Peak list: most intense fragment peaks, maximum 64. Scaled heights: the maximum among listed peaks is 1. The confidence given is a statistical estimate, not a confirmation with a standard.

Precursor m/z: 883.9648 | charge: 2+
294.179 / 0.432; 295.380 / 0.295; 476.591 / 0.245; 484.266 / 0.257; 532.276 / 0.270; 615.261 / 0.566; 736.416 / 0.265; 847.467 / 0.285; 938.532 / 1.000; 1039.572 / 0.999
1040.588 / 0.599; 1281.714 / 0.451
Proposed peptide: SPTEAEITPGTIYIFK
Confidence: 90%
Calculated mass: 1765.9138 Da
Precursor mass error: +0.7 ppm
Backbone bonds with an ion: 5 of 15
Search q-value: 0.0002
From protein: Protein simr-1 (simr-1, O01477)
Organism: Caenorhabditis elegans
Precursor neutral mass: 1765.915 Da
Identified fragments:
- 294.179: y2+
- 532.276: internal-PGTIY
- 615.261: b6+
- 938.532: y8+
- 1039.572: y9+
- 1281.714: y11+

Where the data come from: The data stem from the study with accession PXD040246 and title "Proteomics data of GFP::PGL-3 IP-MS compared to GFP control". Sample organism: Caenorhabditis elegans. Sample details: material: embryos; treatment: heat stress (26 °C); extract: GFP-Trap immunoprecipitation. The protease used was trypsin. The peptide ions were fragmented by HCD; the mass spectrometer was Orbitrap Exploris 480.